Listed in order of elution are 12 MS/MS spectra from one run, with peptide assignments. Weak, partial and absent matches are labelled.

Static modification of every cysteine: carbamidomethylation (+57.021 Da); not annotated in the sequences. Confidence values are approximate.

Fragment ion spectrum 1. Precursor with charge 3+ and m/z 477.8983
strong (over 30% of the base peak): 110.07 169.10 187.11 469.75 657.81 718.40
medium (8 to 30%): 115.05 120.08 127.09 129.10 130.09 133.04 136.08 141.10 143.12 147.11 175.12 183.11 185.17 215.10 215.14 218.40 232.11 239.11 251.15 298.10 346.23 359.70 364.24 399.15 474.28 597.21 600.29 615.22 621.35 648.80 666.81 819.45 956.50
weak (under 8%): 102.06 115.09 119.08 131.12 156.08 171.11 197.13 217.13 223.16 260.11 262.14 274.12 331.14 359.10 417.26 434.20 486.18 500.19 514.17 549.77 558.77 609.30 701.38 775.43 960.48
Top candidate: VDTCHTPFGK[GG]R
Match probability: 99%
Lower-ranked matches: nothing close
Molecular formula: C60H94N20O19S
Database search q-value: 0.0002
Measured neutral mass: 1430.673 Da
Marked peaks: 110.07 (imm. H), 120.08 (imm. F), 133.04 (imm. C(cam)), 175.12 (y1), 187.11 (a2), 215.10 (b2), 239.11 (HT internal), 298.10 (CH internal), 359.70 (y5^2), 399.15 (TCH internal), 417.26 (y2), 469.75 (y7-H2O^2), 474.28 (y3), 500.19 (TCHT internal), 514.17 (DTCH internal), 549.77 (y8-H2O^2), 558.77 (y8^2), 600.29 (y9-H2O^2), 609.30 (y9^2), 621.35 (y4), 657.81 (y10-H2O^2), 666.81 (y10^2), 701.38 (y5-NH3), 718.40 (y5), 819.45 (y6), 956.50 (y7)

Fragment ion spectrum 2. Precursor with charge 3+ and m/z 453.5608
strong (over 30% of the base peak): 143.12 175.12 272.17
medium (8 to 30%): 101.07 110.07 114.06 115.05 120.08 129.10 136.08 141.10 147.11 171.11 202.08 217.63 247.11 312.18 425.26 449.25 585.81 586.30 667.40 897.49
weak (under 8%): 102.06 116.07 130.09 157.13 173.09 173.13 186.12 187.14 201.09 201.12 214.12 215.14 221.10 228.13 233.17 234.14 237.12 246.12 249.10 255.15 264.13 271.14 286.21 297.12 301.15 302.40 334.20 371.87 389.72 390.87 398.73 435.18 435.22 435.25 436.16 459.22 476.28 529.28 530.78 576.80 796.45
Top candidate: [Acetyl]-ASNVTNK[GG]TDPR
Match probability: 90%
Lower-ranked matches: nothing close
Molecular formula: C54H91N19O22
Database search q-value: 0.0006
Measured neutral mass: 1357.661 Da
Marked peaks: 114.06 (b1), 173.09 (a2), 175.12 (y1), 201.09 (b2), 255.15 (y2-NH3), 272.17 (y2), 297.12 (b3-H2O), 301.15 (SNV internal), 459.22 (K[GG]TD internal)

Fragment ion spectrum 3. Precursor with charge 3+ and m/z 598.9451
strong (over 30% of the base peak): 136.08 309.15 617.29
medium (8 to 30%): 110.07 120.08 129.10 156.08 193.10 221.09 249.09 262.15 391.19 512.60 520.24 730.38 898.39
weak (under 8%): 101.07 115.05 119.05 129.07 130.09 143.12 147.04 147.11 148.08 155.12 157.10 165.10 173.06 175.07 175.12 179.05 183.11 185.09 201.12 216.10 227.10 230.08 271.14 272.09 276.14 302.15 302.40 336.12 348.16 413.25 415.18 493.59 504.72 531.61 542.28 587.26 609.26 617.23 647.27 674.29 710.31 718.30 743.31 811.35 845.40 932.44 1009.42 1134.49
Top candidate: M[Oxidation]TVAK[GG]DSSDLPEESR
Match probability: 99%
Lower-ranked matches: nothing close
Molecular formula: C71H119N21O31S
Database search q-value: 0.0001
Measured neutral mass: 1793.813 Da
Marked peaks: 175.12 (y1), 185.09 (b2-CH4SO), 221.09 (a2), 249.09 (b2), 262.15 (y2), 309.15 (y5^2), 348.16 (b3), 391.19 (y3), 413.25 (VAK[GG] internal), 520.24 (y4), 617.29 (y5), 730.38 (y6), 845.40 (y7), 932.44 (y8), 1134.49 (y10)

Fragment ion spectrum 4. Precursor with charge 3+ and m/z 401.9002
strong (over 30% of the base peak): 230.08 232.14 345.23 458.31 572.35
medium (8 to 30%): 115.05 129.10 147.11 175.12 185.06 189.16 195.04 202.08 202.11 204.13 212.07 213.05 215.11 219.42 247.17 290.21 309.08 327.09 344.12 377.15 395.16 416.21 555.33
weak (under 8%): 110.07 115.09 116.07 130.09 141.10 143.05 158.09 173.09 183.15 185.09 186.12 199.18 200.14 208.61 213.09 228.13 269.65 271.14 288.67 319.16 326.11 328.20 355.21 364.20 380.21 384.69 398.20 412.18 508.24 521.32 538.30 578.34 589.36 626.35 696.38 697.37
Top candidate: K[GG]HVVPLPDGK
Match probability: 90%
Lower-ranked matches: nothing close
Molecular formula: C54H90N16O15
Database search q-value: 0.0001
Measured neutral mass: 1202.679 Da
Marked peaks: 110.07 (imm. H), 129.10 (y1-H2O), 130.09 (y1-NH3), 147.11 (y1), 186.12 (y2-H2O), 204.13 (y2), 208.61 (y4^2), 319.16 (y3), 380.21 (b2), 398.20 (y4-H2O), 416.21 (y4), 578.34 (b4), 626.35 (y6)

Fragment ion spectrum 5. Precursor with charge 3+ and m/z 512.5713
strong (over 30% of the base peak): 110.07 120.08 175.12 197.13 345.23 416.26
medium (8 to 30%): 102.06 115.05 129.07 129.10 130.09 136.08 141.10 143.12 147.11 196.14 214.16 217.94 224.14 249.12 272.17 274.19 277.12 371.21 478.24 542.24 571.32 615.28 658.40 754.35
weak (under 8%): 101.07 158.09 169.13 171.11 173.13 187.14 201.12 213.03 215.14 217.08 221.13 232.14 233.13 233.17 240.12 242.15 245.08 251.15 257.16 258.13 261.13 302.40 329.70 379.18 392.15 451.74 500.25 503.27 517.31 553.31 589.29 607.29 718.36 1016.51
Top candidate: K[GG]AGTVM[Oxidation]FEYGM[Oxidation]R
Match probability: 99%
Lower-ranked matches: nothing close
Molecular formula: C65H102N18O21S2
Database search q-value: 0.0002
Measured neutral mass: 1534.692 Da
Marked peaks: 102.06 (imm. E), 120.08 (imm. F), 136.08 (imm. Y), 158.09 (y1-NH3), 175.12 (y1), 371.21 (b3), 379.18 (y3), 478.24 (y4-CH4SO), 542.24 (y4), 553.31 (b5-H2O), 571.32 (b5), 607.29 (y5-CH4SO), 718.36 (b6), 754.35 (y6-CH4SO)

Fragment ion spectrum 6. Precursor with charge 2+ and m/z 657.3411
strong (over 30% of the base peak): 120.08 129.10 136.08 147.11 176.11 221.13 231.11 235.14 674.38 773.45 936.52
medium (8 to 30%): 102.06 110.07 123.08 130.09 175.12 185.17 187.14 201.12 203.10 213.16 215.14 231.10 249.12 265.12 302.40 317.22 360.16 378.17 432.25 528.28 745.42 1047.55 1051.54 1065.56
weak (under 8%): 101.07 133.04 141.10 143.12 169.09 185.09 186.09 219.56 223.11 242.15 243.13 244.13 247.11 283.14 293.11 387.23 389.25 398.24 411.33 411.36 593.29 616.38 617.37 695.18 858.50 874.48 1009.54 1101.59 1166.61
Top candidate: FTEYVK[GG]DGLK
Match probability: 99%
Lower-ranked matches: nothing close
Molecular formula: C60H92N14O19
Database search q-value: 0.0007
Measured neutral mass: 1312.668 Da
Marked peaks: 102.06 (imm. E), 120.08 (imm. F), 129.10 (y1-H2O), 130.09 (y1-NH3), 136.08 (imm. Y), 147.11 (y1), 203.10 (TE-CO internal), 221.13 (a2), 231.10 (TE internal), 231.11 (b2-H2O), 249.12 (b2), 265.12 (EY-CO internal), 293.11 (EY internal), 317.22 (y3), 360.16 (b3-H2O), 378.17 (b3), 387.23 (y6^2), 432.25 (y4), 528.28 (K[GG]DGL internal), 674.38 (y5), 773.45 (y6), 936.52 (y7), 1047.55 (y8-H2O), 1065.56 (y8), 1166.61 (y9)

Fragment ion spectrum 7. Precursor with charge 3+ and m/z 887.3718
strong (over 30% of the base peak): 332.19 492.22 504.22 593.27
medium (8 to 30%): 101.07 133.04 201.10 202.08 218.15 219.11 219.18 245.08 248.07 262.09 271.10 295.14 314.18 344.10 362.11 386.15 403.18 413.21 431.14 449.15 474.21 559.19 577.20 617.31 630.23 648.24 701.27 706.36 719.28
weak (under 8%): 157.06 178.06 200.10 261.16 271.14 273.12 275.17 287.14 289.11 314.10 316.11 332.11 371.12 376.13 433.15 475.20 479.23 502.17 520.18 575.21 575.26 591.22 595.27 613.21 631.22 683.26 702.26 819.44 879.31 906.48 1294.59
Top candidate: GGSCSQAACSNSAQGSDESLITCK[GG]A
Match probability: 99%
Lower-ranked matches: nothing close
Molecular formula: C100H166N34O45S3
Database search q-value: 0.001
Measured neutral mass: 2659.094 Da
Marked peaks: 101.07 (imm. Q), 133.04 (imm. C(cam)), 200.10 (QA internal), 202.08 (b3), 245.08 (DE internal), 248.07 (SC internal), 262.09 (TC internal), 271.10 (SNS-H2O internal), 271.14 (QAA internal), 273.12 (NSA internal), 287.14 (SQA internal), 289.11 (SNS internal), 314.10 (SDE-H2O internal), 314.18 (y2-H2O), 332.11 (SDE internal), 332.19 (y2), 344.10 (b4-H2O), 362.11 (b4), 376.13 (CSQ internal), 403.18 (CK[GG] internal), 431.14 (b5-H2O), 433.15 (ACSN internal), 449.15 (b5), 474.21 (y3-H2O), 475.20 (y3-NH3), 492.22 (y3), 504.22 (TCK[GG] internal), 559.19 (b6-H2O), 575.26 (y4-H2O), 577.20 (b6), 593.27 (y4), 617.31 (ITCK[GG] internal), 630.23 (b7-H2O), 631.22 (b7-NH3), 648.24 (b7), 701.27 (b8-H2O), 706.36 (y5), 719.28 (b8), 819.44 (y6), 879.31 (b9), 906.48 (y7), 1294.59 (y11)

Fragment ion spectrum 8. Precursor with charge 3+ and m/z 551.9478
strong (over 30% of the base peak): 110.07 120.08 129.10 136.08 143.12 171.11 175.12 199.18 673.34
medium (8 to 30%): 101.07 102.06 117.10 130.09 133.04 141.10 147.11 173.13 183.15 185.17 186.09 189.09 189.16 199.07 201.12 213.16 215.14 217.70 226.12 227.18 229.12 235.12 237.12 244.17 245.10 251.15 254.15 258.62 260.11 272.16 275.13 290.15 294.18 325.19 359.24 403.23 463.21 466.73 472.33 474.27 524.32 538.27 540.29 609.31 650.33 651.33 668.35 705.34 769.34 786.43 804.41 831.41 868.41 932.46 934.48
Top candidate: HHSTPLIVCAPM[Oxidation]FK
Match probability: 99%
Lower-ranked matches: nothing close
Molecular formula: C74H116N20O19S2
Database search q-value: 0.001
Measured neutral mass: 1652.822 Da
Marked peaks: 110.07 (imm. H), 120.08 (imm. F), 129.10 (y1-H2O), 130.09 (y1-NH3), 133.04 (imm. C(cam)), 147.11 (y1), 275.13 (b2), 294.18 (y2), 463.21 (b4), 474.27 (y4-CH4SO), 538.27 (y4), 609.31 (y5), 673.34 (b6), 705.34 (y6-CH4SO), 769.34 (y6), 786.43 (b7), 804.41 (y7-CH4SO), 868.41 (y7)

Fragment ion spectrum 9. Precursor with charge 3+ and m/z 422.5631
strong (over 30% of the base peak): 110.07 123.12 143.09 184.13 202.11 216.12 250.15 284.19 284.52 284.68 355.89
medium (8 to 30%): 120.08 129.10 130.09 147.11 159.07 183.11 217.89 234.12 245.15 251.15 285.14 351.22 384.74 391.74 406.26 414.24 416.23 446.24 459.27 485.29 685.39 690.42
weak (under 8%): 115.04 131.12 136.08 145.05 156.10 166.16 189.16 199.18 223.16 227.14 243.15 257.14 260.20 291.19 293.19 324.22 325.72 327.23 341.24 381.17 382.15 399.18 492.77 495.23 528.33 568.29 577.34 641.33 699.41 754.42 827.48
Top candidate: LNFHLYM[Oxidation]ALK
Match probability: 90%
Lower-ranked matches: nothing close
Molecular formula: C60H92N14O14S
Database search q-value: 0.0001
Measured neutral mass: 1264.667 Da
Marked peaks: 110.07 (imm. H), 120.08 (imm. F), 129.10 (y1-H2O), 130.09 (y1-NH3), 136.08 (imm. Y), 147.11 (y1), 260.20 (y2), 414.24 (y7-CH4SO^2), 446.24 (y7^2), 495.23 (b4-NH3), 568.29 (y9-NH3^2), 577.34 (y5-CH4SO), 641.33 (y5), 690.42 (y6-CH4SO), 754.42 (y6), 827.48 (y7-CH4SO)

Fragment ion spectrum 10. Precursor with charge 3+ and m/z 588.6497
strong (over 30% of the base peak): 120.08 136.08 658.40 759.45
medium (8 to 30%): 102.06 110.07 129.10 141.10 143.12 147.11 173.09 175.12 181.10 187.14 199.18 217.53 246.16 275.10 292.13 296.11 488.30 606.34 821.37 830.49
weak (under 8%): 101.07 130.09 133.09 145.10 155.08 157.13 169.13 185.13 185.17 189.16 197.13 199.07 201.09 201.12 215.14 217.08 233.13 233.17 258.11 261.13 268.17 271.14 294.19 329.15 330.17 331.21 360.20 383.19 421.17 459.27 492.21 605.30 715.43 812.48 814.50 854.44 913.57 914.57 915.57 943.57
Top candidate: YQEALSELATAVK[GG]AR
Match probability: 99%
Lower-ranked matches: nothing close
Molecular formula: C76H126N22O26
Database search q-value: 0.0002
Measured neutral mass: 1762.927 Da
Marked peaks: 101.07 (imm. Q), 102.06 (imm. E), 136.08 (imm. Y), 145.10 (AT-CO internal), 155.08 (AT-H2O internal), 157.13 (AL-CO internal), 173.09 (AT internal), 175.12 (y1), 185.13 (AL internal), 199.07 (SE-H2O internal), 201.09 (EA internal), 201.12 (LS internal), 217.08 (SE internal), 246.16 (y2), 258.11 (QE internal), 275.10 (b2-NH3), 292.13 (b2), 294.19 (y4^2), 329.15 (QEA internal), 330.17 (LSE internal), 421.17 (b3), 488.30 (y3), 492.21 (b4), 605.30 (b5), 658.40 (y5), 759.45 (y6), 812.48 (y7-H2O), 821.37 (b7), 830.49 (y7), 943.57 (y8)

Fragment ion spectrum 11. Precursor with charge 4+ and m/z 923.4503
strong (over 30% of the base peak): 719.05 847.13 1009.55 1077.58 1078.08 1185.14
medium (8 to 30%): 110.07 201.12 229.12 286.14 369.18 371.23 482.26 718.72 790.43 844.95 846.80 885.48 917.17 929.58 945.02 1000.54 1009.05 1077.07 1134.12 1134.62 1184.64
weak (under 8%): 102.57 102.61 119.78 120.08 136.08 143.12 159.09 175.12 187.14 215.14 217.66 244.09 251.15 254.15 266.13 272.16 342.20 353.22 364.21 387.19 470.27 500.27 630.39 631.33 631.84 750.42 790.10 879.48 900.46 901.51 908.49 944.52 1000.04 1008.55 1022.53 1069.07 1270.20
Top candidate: DLINEACWDISSSGVNLQSM[Oxidation]DSSHVSLVQLTLR
Match probability: 60%
Lower-ranked matches: nothing close
Measured neutral mass: 3689.772 Da
Marked peaks: 110.07 (imm. H), 159.09 (imm. W), 175.12 (y1), 201.12 (a2), 229.12 (b2), 342.20 (b3), 630.39 (y5), 900.46 (y16-NH3^2), 929.58 (y8), 1022.53 (y18^2)

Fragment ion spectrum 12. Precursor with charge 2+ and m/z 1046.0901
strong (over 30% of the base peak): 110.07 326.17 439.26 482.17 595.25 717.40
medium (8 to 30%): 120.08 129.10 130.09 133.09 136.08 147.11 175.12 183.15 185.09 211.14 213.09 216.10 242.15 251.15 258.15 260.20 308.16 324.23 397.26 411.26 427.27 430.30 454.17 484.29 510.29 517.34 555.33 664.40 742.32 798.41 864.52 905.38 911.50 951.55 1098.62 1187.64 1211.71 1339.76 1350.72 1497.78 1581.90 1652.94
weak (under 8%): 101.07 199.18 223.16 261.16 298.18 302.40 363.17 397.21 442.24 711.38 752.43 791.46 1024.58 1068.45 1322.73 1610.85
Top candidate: DPIIAK[GG]QLFSSLFSGILK
Match probability: 90%
Lower-ranked matches: nothing close
Molecular formula: C98H159N23O27
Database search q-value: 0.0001
Measured neutral mass: 2090.166 Da
Marked peaks: 101.07 (imm. Q), 120.08 (imm. F), 129.10 (y1-H2O), 130.09 (y1-NH3), 147.11 (y1), 183.15 (PI-CO internal), 185.09 (a2), 211.14 (PI internal), 213.09 (b2), 242.15 (QL internal), 258.15 (SGI internal), 260.20 (y2), 261.16 (LF internal), 298.18 (a3), 308.16 (b3-H2O), 324.23 (PII internal), 326.17 (b3), 411.26 (a4), 427.27 (IAK[GG] internal), 430.30 (y4), 439.26 (b4), 442.24 (AK[GG]Q internal), 484.29 (K[GG]QL internal), 510.29 (b5), 517.34 (y5), 555.33 (IAK[GG]Q internal), 664.40 (y6), 752.43 (b6), 791.46 (y13^2), 864.52 (y8), 951.55 (y9), 1098.62 (y10), 1211.71 (y11), 1322.73 (y12-NH3), 1339.76 (y12), 1581.90 (y13), 1652.94 (y14)

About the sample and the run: The sample material stems from Homo sapiens. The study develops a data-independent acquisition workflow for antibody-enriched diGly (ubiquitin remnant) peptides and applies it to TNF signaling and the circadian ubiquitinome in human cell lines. Sample conditions: strain: U2OS; material: cells; treatment: MG132 (proteasome inhibitor); dose: 10 µM; time: 4 h; medium: DMEM with 10% fetal bovine serum; extract: diGly (K-ε-GG) antibody enrichment; fraction: pool P1. Proteins were digested with trypsin. Peptides were fragmented with HCD and the spectra were recorded on Q Exactive.